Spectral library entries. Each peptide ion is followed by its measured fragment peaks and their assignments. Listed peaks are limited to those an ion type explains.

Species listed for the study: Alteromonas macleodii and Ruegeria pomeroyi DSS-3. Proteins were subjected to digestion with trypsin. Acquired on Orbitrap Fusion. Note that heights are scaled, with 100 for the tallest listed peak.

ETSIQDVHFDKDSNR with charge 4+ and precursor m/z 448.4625
158.092 -> 8 y1-NH3+
175.119 -> 42 y1+
203.102 -> 15 a2+
207.112 -> 9 y5+++
213.086 -> 21 b2-H2O+
289.161 -> 11 y2+
310.160 -> 18 y5++
340.161 -> 33 y8+++
343.160 -> 8 internal-QDV
352.160 -> 14 internal-DVH
367.674 -> 13 y6++
373.183 -> 22 y9+++
376.192 -> 100 y3+
400.160 -> 11 internal-HFD
411.526 -> 11 y10+++
441.208 -> 37 y7++
491.220 -> 79 y4+
509.738 -> 82 y8++
559.271 -> 37 b5+
616.784 -> 42 y10++
619.317 -> 45 y5+
671.808 -> 34 y11-H2O++
672.302 -> 95 y11-NH3++
680.813 -> 37 y11++
734.340 -> 51 y6+
881.408 -> 64 y7+
1018.465 -> 19 y8+
How sure: firm, 99%

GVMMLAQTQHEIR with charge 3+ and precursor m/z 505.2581
157.097 -> 41 b2+
158.091 -> 22 y1-NH3+
175.119 -> 98 y1+
271.176 -> 16 y2-NH3+
288.137 -> 35 b3+
288.202 -> 88 y2+
313.186 -> 10 internal-LAQ
316.166 -> 21 internal-MLA
376.171 -> 21 internal-MML
392.209 -> 14 y6++
417.246 -> 30 y3+
447.229 -> 20 y7-H2O++
447.726 -> 45 y7-NH3++
456.241 -> 19 y7++
482.751 -> 13 y8-H2O++
491.756 -> 71 y8++
548.298 -> 61 y9++
554.304 -> 63 y4+
613.818 -> 31 y10++
665.339 -> 9 y5-NH3+
679.342 -> 12 y11++
682.361 -> 40 y5+
783.409 -> 100 y6+
894.445 -> 17 y7-NH3+
911.468 -> 57 y7+
965.484 -> 12 y8-NH3+
982.505 -> 88 y8+
1095.589 -> 34 y9+
How sure: firm, 99%

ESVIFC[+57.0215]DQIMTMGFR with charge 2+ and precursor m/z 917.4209
169.097 -> 5 internal-SV-H2O
175.119 -> 22 y1+
185.164 -> 9 internal-VI-CO
187.106 -> 2 internal-SV
199.071 -> 26 b2-H2O+
213.159 -> 3 internal-VI
217.081 -> 21 b2+
233.165 -> 6 internal-IF-CO
242.150 -> 3 internal-QI
244.092 -> 2 internal-DQ
261.159 -> 5 internal-IF
298.139 -> 70 b3-H2O+
308.106 -> 10 internal-FC[+57.0215]
316.150 -> 47 b3+
357.179 -> 3 internal-DQI
379.208 -> 18 y3+
404.126 -> 4 internal-C[+57.0215]DQ
411.222 -> 13 b4-H2O+
423.131 -> 4 internal-FC[+57.0215]D
429.236 -> 6 b4+
493.221 -> 3 y4-NH3+
510.249 -> 15 y4+
611.300 -> 25 y5+
742.338 -> 35 y6+
855.421 -> 14 y7+
983.475 -> 30 y8+
1098.506 -> 32 y9+
1258.537 -> 74 y10+
1405.605 -> 100 y11+
1518.697 -> 12 y12+
How sure: firm, 99%

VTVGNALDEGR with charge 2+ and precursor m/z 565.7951
157.097 -> 3 internal-VG
158.092 -> 9 y1-NH3+
173.128 -> 58 a2+
175.119 -> 24 y1+
183.113 -> 31 b2-H2O+
201.123 -> 44 b2+
232.140 -> 17 y2+
240.133 -> 7 internal-TVG-H2O
243.108 -> 7 internal-GNA
258.144 -> 18 internal-TVG
271.139 -> 6 internal-VGN
282.182 -> 12 b3-H2O+
342.177 -> 3 internal-VGNA
361.182 -> 35 y3+
454.230 -> 2 b5-NH3+
476.209 -> 21 y4+
589.293 -> 31 y5+
660.326 -> 17 y6+
757.349 -> 3 y7-NH3+
774.373 -> 22 y7+
814.368 -> 10 y8-NH3+
831.393 -> 100 y8+
913.444 -> 2 y9-NH3+
930.462 -> 52 y9+
1031.511 -> 12 y10+
How sure: firm, 99%

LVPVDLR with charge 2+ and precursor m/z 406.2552
157.108 -> 2 y1-H2O+
158.092 -> 7 y1-NH3+
169.133 -> 28 internal-VP-CO
175.119 -> 29 y1+
185.165 -> 56 a2+
197.128 -> 9 internal-VP
201.123 -> 10 internal-DL-CO
213.159 -> 11 b2+
229.118 -> 3 internal-DL
271.176 -> 6 y2-NH3+
288.202 -> 100 y2+
300.179 -> 52 y5++
385.221 -> 1 y3-H2O+
386.203 -> 3 y3-NH3+
397.247 -> 2 precursor-H2O++
403.229 -> 32 y3+
425.238 -> 2 internal-PVDL
502.297 -> 28 y4+
582.329 -> 3 y5-NH3+
599.350 -> 63 y5+
How sure: firm, 99%